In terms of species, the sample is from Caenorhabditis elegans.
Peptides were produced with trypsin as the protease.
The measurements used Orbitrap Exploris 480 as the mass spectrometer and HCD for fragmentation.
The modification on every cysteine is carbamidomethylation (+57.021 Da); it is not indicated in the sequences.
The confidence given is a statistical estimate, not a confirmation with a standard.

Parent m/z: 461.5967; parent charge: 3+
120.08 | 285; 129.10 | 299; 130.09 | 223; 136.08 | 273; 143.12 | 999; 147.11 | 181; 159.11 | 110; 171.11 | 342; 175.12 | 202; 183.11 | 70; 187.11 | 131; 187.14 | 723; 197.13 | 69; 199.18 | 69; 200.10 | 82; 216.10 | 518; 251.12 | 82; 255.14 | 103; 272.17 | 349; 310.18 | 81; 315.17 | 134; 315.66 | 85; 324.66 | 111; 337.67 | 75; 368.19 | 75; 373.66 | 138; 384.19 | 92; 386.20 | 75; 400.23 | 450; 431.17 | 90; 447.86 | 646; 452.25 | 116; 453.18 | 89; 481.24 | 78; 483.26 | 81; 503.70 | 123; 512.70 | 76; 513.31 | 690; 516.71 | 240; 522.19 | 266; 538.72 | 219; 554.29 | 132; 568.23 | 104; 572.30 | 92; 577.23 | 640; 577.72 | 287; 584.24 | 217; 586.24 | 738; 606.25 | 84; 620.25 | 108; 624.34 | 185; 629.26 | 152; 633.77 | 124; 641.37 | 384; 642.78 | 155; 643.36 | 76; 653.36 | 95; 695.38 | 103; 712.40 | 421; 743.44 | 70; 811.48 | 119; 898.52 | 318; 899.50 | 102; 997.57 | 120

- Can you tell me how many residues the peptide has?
  It contains 13 residues.

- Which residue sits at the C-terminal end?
  Residue: arginine (R).

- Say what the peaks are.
  y1 +R (175.12); y2 +P (272.17); y3 +Q (400.23); y4 +I (513.31); y5 +Q (641.37); y6 +A (712.40); y7 +V (811.48); y9 +VS (997.57); b2 +AV (171.11); b4 +SQ (386.20); b6 +VS (572.30); y2-NH3 (255.14); y5-NH3 (624.34); y6-NH3 (695.38); b4-H2O (368.19); b6-H2O (554.29); b7-H2O (653.36); a2 (143.12); int(VSQ) (315.17)

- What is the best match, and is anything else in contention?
  AVSQVSVAQIQPR
Conf.: very high

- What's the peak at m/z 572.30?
  The peak at m/z 572.30 is b6: the first 6 residues (AVSQVS), charge 1+.

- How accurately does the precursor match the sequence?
  Calculated m/z 461.5965 implies an error of +0.4 ppm.

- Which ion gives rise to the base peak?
  m/z 143.12: a2, the first 2 residues (AV), charge 1+, minus CO.

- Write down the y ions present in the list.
  y1, y2, y3, y4, y5, y6, y7 and y9.